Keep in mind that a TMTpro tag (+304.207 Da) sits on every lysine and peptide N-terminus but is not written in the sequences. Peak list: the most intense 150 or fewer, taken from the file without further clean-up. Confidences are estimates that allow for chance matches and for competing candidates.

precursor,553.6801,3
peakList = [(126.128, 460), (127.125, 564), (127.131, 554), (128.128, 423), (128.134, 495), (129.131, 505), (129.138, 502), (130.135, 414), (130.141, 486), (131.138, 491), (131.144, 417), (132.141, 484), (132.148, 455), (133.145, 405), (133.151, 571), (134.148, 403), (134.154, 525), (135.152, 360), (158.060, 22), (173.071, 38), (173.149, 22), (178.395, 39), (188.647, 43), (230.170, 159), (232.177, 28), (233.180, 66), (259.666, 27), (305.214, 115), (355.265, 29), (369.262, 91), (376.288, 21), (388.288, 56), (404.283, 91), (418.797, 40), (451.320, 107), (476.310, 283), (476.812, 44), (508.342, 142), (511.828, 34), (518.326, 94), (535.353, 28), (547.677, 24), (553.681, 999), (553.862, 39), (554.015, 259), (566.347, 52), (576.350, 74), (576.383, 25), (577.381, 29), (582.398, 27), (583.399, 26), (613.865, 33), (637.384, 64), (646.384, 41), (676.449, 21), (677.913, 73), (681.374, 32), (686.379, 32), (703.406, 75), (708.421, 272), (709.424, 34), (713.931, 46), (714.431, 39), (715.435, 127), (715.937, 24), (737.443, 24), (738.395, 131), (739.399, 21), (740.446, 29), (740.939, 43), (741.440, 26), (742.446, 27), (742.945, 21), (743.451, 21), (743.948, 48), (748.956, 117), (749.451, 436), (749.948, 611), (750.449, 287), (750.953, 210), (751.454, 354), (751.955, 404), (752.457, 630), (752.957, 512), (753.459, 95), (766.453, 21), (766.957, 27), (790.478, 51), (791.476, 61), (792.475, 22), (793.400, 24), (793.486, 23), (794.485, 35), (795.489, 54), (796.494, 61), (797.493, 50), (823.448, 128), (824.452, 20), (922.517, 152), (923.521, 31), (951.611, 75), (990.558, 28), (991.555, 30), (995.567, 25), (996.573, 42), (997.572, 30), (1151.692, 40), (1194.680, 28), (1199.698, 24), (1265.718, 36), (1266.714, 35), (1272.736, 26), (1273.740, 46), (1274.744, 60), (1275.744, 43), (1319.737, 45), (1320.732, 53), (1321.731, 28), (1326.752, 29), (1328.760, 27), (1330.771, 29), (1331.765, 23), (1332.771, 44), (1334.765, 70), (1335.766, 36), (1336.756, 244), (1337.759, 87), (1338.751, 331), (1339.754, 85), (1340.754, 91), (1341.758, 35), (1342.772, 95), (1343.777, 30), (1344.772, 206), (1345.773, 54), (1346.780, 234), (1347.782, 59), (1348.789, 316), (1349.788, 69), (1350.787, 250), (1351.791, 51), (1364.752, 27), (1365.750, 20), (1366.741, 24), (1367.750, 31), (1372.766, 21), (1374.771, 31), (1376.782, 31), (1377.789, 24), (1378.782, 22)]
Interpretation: KVDAEGK [secure, 99%]
Mods: only the fixed ones
Elemental formula: C55[13C]21H130N12[15N]6O21
Calculated monoisotopic mass: 1658.0185 Da
Share of listed intensity explained: 55%
Bond coverage: 6 of 6
Protein match: Ubiquitin-ribosomal protein eS31 fusion protein (RPS31, P05759)
Termini: one end was not made by the enzyme
Order not shown by the fragments: none
Peaks accounted for:
  126.128 reporter
  127.125 reporter
  127.131 reporter
  128.128 reporter
  128.134 reporter
  129.131 reporter
  129.138 reporter
  130.135 reporter
  130.141 reporter
  131.138 reporter
  131.144 reporter
  132.141 reporter
  132.148 reporter
  133.145 reporter
  133.151 reporter
  134.148 reporter
  134.154 reporter
  135.152 reporter
  305.214 cleaved tag
  369.262 b1++
  418.797 b2++
  451.320 y1
  476.310 b3++
  476.812 b3++ iso1
  508.342 y2
  511.828 b4++
  547.677 parent-H2O+++
  553.681 parent+++
  554.015 parent+++ iso1
  576.350 b5++
  637.384 y3
  708.421 y4
  709.424 y4 iso1
  823.448 y5
  824.452 y5 iso1
  922.517 y6
  923.521 y6 iso1
  951.611 b3
  1151.692 b5

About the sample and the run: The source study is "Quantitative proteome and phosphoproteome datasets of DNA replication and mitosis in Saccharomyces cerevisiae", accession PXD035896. Taxon: Saccharomyces cerevisiae. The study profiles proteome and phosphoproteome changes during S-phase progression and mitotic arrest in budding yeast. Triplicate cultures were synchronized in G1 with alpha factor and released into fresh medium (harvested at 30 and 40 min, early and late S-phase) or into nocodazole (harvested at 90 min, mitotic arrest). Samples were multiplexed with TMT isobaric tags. Recorded for this sample: strain: W303; material: cells; genotype: wild type; medium: YEPD (yeast extract, peptone, glucose); method: TMT isobaric labelling. Protein digestion was performed with trypsin. Frag. method: HCD.